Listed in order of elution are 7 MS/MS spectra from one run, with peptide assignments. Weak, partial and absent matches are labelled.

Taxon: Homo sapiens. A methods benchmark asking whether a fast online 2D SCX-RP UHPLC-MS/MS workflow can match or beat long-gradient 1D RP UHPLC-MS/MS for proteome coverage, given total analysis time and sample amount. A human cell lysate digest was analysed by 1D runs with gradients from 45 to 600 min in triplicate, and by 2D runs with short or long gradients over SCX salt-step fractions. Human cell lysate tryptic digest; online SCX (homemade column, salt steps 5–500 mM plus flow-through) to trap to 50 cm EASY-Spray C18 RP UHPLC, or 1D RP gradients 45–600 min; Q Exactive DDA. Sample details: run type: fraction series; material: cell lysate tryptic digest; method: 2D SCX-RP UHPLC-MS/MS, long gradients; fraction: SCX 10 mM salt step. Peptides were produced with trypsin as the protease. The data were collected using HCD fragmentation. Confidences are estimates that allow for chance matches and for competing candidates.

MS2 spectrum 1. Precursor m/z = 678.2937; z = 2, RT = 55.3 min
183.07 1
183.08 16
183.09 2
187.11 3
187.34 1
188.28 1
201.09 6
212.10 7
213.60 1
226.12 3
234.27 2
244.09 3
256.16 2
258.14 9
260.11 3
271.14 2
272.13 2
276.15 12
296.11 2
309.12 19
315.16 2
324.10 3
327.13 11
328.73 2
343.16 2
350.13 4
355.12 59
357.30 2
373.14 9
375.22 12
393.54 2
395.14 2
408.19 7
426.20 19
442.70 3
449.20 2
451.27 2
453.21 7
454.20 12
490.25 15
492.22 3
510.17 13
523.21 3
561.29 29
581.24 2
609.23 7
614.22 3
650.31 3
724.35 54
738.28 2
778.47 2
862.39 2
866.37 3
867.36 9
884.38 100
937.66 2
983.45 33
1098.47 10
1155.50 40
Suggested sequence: EAGDVC(+57.02)YADVQ(+0.98)K (99%)
Explained peaks: y2+ 276.15 | y3+ 375.22 | y4+ 490.25 | y5+ 561.29 | y6+ 724.35 | y7+ 884.38 | y7++ 442.70 | y8+ 983.45 | y8++ 492.22 | y9+ 1098.47 | y10+ 1155.50 | b2+ 201.09 | b4+ 373.14 | y2-H2O+ 258.14 | y7-H2O+ 866.37 | y7-NH3+ 867.36 | b2-H2O+ 183.08 | b4-H2O+ 355.12 | b5-H2O+ 454.20 | b6-H2O+ 614.22 | int(AGD) 244.09 | int(VC(+57.02)) 260.11 | int(GDV) 272.13 | int(C(+57.02)Y-CO) 296.11 | int(C(+57.02)Y) 324.10 | int(AGDV) 343.16 | int(YAD) 350.13 | int(C(+57.02)YA) 395.14 | int(C(+57.02)YAD) 510.17

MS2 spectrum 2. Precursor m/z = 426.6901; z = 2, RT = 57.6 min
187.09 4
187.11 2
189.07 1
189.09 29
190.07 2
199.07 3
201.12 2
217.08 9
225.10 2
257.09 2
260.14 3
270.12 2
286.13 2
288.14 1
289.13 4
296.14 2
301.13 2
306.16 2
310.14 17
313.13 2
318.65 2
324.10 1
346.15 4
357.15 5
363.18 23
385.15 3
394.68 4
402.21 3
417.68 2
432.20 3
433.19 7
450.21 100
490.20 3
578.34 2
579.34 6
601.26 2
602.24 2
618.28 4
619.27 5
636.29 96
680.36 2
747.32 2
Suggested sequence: DTWSGMR (98%)
Explained peaks: y2+ 306.16 | y3+ 363.18 | y4+ 450.21 | y5+ 636.29 | y5++ 318.65 | b2+ 217.08 | y2-NH3+ 289.13 | y3-NH3+ 346.15 | y4-H2O+ 432.20 | y4-NH3+ 433.19 | y5-H2O+ 618.28 | y5-NH3+ 619.27 | y5-NH3++ 310.14 | b2-H2O+ 199.07 | b3-H2O+ 385.15 | a2+ 189.09 | precursor-H2O++ 417.68 | int(GM) 189.07 | int(TW-CO) 260.14 | int(TW-H2O) 270.12 | int(TW) 288.14

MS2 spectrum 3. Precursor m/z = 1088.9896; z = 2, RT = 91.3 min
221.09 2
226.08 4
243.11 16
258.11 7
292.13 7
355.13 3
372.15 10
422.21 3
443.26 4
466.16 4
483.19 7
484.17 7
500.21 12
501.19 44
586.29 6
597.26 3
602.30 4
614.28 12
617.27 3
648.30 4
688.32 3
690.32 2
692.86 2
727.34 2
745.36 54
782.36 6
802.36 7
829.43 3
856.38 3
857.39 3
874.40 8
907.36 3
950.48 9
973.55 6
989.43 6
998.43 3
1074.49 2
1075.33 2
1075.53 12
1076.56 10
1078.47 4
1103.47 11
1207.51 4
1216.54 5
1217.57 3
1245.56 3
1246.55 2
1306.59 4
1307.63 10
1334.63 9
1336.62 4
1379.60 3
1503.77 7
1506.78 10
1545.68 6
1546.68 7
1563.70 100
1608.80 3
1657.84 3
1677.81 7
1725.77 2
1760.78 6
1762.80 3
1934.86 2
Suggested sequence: NQQ(+0.98)EIPSYLNDEPPEGSMK (99%)
Explained peaks: y4+ 422.21 | y6+ 648.30 | y7+ 745.36 | y8+ 874.40 | y9+ 989.43 | y10+ 1103.47 | y11+ 1216.54 | y12+ 1379.60 | y12++ 690.32 | y14+ 1563.70 | y14++ 782.36 | y17+ 1934.86 | b2+ 243.11 | b3+ 372.15 | b4+ 501.19 | b5+ 614.28 | y7-H2O+ 727.34 | y8-H2O+ 856.38 | y14-H2O+ 1545.68 | y14-NH3+ 1546.68 | b2-NH3+ 226.08 | b3-NH3+ 355.13 | b4-H2O+ 483.19 | b4-NH3+ 484.17 | b5-NH3+ 597.26 | a5+ 586.29 | int(QQ(+0.98)) 258.11 | y8-H2O+ iso1 857.39

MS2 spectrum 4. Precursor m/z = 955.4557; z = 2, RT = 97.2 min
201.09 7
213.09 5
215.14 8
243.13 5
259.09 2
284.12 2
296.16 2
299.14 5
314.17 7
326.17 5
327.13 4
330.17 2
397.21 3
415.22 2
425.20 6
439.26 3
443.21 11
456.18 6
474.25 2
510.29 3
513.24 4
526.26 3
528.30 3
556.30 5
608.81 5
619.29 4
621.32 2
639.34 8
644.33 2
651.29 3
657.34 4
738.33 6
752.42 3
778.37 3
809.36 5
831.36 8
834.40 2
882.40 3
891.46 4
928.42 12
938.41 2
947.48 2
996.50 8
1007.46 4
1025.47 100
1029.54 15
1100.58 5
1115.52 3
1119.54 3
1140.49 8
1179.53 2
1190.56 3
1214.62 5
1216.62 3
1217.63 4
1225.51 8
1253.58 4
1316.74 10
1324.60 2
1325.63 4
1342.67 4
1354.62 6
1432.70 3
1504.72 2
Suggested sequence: ELAEITLDPPPN(+0.98)C(+57.02)SAGPK (90%)
Explained peaks: y6+ 619.29 | y8+ 831.36 | y9+ 928.42 | y10+ 1025.47 | y10++ 513.24 | y11+ 1140.49 | y12+ 1253.58 | y13+ 1354.62 | y16++ 834.40 | b2+ 243.13 | b3+ 314.17 | b4+ 443.21 | b5+ 556.30 | b6+ 657.34 | y10-H2O+ 1007.46 | b3-H2O+ 296.16 | b4-H2O+ 425.20 | b6-H2O+ 639.34 | b7-H2O+ 752.42 | a2+ 215.14 | a4+ 415.22 | a5+ 528.30 | int(AE) 201.09 | int(DP) 213.09 | int(LDP) 326.17 | int(TLD) 330.17

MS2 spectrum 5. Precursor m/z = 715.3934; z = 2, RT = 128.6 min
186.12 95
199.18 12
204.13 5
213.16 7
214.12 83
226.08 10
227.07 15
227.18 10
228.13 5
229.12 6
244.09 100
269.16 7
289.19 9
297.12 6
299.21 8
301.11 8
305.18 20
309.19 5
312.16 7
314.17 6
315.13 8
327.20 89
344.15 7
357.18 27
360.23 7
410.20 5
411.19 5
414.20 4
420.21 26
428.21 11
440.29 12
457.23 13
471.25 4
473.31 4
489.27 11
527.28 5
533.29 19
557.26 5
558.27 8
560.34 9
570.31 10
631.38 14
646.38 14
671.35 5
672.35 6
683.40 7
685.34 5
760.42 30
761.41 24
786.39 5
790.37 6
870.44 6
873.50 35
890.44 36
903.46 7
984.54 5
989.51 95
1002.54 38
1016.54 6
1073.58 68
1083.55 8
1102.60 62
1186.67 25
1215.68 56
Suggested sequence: NVLIVEDIIDTGK as its M+1 isotope (90%)
Explained peaks: y2+ 204.13 | y3+ 305.18 | y4+ 420.21 | y5+ 533.29 | y6+ 646.38 | y7+ 761.41 | y8+ 890.44 | y9+ 989.51 | y10+ 1102.60 | y11+ 1215.68 | b2+ 214.12 | b3+ 327.20 | b4+ 440.29 | b3-H2O+ 309.19 | a2+ 186.12 | a3+ 299.21 | int(LI-CO) 199.18 | int(VL) 213.16 | int(LI) 227.18 | int(VE) 229.12 | int(VED) 344.15 | int(IVED) 457.23

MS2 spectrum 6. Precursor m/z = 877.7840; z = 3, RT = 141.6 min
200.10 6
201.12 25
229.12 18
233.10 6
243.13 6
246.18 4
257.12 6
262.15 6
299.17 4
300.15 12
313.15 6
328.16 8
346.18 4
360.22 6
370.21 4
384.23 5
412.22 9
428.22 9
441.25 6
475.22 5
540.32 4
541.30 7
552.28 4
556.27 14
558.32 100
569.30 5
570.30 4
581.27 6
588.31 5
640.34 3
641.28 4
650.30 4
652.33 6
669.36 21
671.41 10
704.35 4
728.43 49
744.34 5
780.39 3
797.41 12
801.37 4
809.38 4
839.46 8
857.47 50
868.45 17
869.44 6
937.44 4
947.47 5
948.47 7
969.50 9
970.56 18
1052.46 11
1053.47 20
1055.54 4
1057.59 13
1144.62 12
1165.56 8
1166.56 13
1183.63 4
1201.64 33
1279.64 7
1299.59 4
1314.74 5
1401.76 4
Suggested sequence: DIAQQLQATC(+57.02)TSLGSSIQ(+0.98)GLPTNVK (99%)
Explained peaks: y2+ 246.18 | y3+ 360.22 | y5+ 558.32 | y6+ 671.41 | y7+ 728.43 | y8+ 857.47 | y9+ 970.56 | y10+ 1057.59 | y11+ 1144.62 | y12+ 1201.64 | y13+ 1314.74 | y14+ 1401.76 | b2+ 229.12 | b3+ 300.15 | b4+ 428.22 | b5+ 556.27 | b6+ 669.36 | b7+ 797.41 | b8+ 868.45 | b9+ 969.50 | y5-NH3+ 541.30 | y8-H2O+ 839.46 | y12-H2O+ 1183.63 | b6-NH3+ 652.33 | b7-NH3+ 780.39 | b12-H2O+ 1299.59 | a2+ 201.12 | int(AQ) 200.10 | int(IQ(+0.98)) 243.13 | int(QQ) 257.12 | int(PTN) 313.15 | int(AQQ) 328.16 | int(QQL) 370.21 | int(PTNV) 412.22 | int(IAQQ) 441.25

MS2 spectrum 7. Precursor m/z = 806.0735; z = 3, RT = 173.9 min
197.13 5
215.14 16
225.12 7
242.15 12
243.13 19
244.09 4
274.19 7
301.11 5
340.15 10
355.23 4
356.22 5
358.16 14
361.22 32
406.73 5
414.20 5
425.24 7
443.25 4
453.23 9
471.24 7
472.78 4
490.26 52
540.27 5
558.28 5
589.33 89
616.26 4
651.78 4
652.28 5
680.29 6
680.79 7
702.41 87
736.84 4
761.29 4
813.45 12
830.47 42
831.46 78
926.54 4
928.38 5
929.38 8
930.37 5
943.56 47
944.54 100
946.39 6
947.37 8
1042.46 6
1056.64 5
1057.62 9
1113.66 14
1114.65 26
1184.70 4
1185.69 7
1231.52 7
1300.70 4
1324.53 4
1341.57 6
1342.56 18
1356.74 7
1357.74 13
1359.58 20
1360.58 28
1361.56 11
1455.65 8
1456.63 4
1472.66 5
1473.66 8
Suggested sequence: ELDLSNNC(+57.02)LGDAGILQ(+0.98)LVESVR (80%); ELDLSNNC(+57.02)LGDAGILQLVESVR as its M+1 isotope (15%)
Explained peaks for the leading candidate: y2+ 274.19 | y3+ 361.22 | y4+ 490.26 | y5+ 589.33 | y6+ 702.41 | y7+ 831.46 | y8+ 944.54 | y8++ 472.78 | y9+ 1057.62 | y10+ 1114.65 | y11+ 1185.69 | y12+ 1300.70 | y13+ 1357.74 | b2+ 243.13 | b3+ 358.16 | b4+ 471.24 | b5+ 558.28 | b8+ 946.39 | b11+ 1231.52 | b13+ 1359.58 | b14+ 1472.66 | y7-H2O+ 813.45 | y8-H2O+ 926.54 | b2-H2O+ 225.12 | b3-H2O+ 340.15 | b4-H2O+ 453.23 | b5-H2O+ 540.27 | b8-H2O+ 928.38 | b9-NH3+ 1042.46 | b13-H2O+ 1341.57 | b13-NH3+ 1342.56 | b14-NH3+ 1455.65 | a2+ 215.14 | a4+ 443.25 | int(AGI) 242.15 | int(GDA) 244.09 | int(GDAG) 301.11 | int(AGIL) 355.23 | int(ILQ(+0.98)) 356.22 | b13+ iso1 1360.58 | b14+ iso1 1473.66